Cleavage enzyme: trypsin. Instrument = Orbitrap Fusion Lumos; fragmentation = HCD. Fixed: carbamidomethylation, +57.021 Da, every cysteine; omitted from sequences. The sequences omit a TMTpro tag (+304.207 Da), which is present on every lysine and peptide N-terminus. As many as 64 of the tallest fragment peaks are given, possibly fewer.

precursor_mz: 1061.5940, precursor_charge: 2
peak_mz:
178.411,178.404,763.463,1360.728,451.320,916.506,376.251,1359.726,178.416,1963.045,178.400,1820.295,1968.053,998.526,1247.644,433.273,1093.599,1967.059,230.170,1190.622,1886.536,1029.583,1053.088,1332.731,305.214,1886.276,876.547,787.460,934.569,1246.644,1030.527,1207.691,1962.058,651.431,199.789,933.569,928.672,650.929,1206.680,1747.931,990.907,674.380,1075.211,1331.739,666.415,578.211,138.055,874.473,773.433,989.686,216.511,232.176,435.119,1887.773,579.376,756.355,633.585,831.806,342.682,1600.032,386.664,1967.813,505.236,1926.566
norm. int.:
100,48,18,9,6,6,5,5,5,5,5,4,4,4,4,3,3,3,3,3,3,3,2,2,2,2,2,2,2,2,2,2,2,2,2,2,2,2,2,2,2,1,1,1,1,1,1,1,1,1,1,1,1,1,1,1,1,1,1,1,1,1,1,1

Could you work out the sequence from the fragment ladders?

Precursor (2+) at m/z 1061.5940: neutral mass 2121.173 Da.

From the C-terminus, the y series, with water plus one proton (19.018) as its origin:
y1 451.320: +432.302 = K(+304.21)
y2 579.376: +128.056 = Q
y3 666.415: +87.039 = S
y4 763.463: +97.048 = P
y5 876.547: +113.084 = L/I
y6 933.569: +57.022 = G
y7 1093.599: +160.030 = C(+57.02)
y8 1206.680: +113.081 = L/I
Whole peptide (MH+) minus the last y ion: 915.50 = a gap, left open

We read the b series from the N-terminus, starting from a proton (1.007):
b1 376.251: +375.244 = A with the terminal +304.21
b2 433.273: +57.022 = G
b ion 674.380: +241.107 = a gap, left open
b ion 787.460: +113.080 = L/I
b ion 916.506: +129.046 = E
b ion 1029.583: +113.077 = L/I
b ion 1246.644: +217.061 = a gap that may be C(+57.02) + G (this step gives no order)
b ion 1359.726: +113.082 = L/I

Result: AG[241.107 Da]LELCGLPSQK, incomplete where a mass is shown. Any L could be I.

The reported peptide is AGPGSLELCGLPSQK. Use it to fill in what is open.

241.107: PGS, 241.106 by calculation
Its calculated mass is 2121.175 Da, and the precursor gives 2121.173.

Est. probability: 0.99
Peak annotations: 305.214: tag ion, 376.251: b1, 433.273: b2, 451.320: y1, 579.376: y2, 666.415: y3, 674.380: b5, 763.463: y4, 787.460: b6, 876.547: y5, 916.506: b7, 933.569: y6, 934.569: y6 13C, 1029.583: b8, 1053.088: prec-NH3^2, 1093.599: y7, 1206.680: y8, 1207.691: y8 13C, 1246.644: b10, 1331.739: a11, 1359.726: b11, 1360.728: b11 13C